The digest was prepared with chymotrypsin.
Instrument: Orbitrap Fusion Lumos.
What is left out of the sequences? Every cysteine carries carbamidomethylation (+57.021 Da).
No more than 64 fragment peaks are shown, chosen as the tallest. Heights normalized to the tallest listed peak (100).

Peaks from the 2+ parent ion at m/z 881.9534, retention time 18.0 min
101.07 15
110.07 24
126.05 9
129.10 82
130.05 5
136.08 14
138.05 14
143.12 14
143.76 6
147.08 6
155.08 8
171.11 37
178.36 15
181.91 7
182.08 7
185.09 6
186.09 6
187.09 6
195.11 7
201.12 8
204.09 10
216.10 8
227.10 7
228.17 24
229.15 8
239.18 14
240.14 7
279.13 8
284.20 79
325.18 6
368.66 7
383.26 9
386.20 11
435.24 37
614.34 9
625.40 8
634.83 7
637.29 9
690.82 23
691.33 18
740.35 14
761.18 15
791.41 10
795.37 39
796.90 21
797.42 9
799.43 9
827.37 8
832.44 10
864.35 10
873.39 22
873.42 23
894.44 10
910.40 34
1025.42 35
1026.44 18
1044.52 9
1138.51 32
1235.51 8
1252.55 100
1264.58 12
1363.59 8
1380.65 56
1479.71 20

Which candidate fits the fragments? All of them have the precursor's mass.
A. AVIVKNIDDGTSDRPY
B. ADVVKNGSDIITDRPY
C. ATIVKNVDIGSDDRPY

Select A (AVIVKNIDDGTSDRPY).

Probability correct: 0.99
Interpreted peaks:
- Y immonium, 136.08
- a2, 143.12
- b2, 171.11
- y1, 182.08
- int. VK, 228.17
- y2, 279.13
- b3, 284.20
- b4, 383.26
- y3, 435.24
- b6, 625.40
- y5, 637.29
- y12²⁺, 690.82
- y13²⁺, 740.35
- b15²⁺, 791.41
- y7, 795.37
- y14²⁺, 796.90
- y8, 910.40
- y9, 1025.42
- y10, 1138.51
- y11-NH3, 1235.51
- y11, 1252.55
- y12, 1380.65
- y13, 1479.71